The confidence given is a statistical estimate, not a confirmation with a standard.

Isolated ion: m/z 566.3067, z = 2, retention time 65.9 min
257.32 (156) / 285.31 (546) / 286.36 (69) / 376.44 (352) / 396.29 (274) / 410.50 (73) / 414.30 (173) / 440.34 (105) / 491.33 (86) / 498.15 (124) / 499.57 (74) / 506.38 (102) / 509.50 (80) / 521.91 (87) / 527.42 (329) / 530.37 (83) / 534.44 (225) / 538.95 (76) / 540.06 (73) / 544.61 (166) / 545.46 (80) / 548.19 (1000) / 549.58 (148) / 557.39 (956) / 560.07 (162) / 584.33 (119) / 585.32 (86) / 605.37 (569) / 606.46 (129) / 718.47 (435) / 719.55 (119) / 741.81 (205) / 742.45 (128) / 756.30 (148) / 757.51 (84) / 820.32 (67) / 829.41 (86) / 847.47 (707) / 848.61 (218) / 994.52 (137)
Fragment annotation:
ion	m/z
a2	257.32
b2	285.31
y1	376.44
b3-H2O	396.29
b3	414.30
y2	491.33
y7++	498.15
b4	527.42
y3-H2O	530.37
y3	548.19
precursor-H2O++	557.39
b5	584.33
y4	605.37
y4 iso1	606.46
y5	718.47
y5 iso1	719.55
b7	756.30
y6-H2O	829.41
y6	847.47
y6 iso1	848.61
y7	994.52
Top hit: HFELGGDK[TMT6plex] (90%)
Modified residues: a TMT 6/10/11-plex tag on K8
Formula: C48[13C]4H79N12[15N]O15
Matched intensity: 76%
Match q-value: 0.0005
Order not fixed by the main ion series: none

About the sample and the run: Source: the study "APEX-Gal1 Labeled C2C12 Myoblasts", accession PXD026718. Organism: Mus musculus. Lysate methanol-precipitated, dissolved in urea, reduced with TCEP, alkylated with iodoacetamide, biotinylated proteins enriched on streptavidin beads, trypsin digested, TMT labeled and pooled; EASY PepMap RSLC C18 nanoLC on Orbitrap Fusion Tribrid. The sample: strain: C2C12; material: myoblast cells; treatment: APEX-galectin-1 proximity labeling; extract: streptavidin enrichment of biotinylated proteins. Enzyme: trypsin. Fragmentation: CID; instrument: Orbitrap Fusion. Fragment tolerance: 0.5 m/z.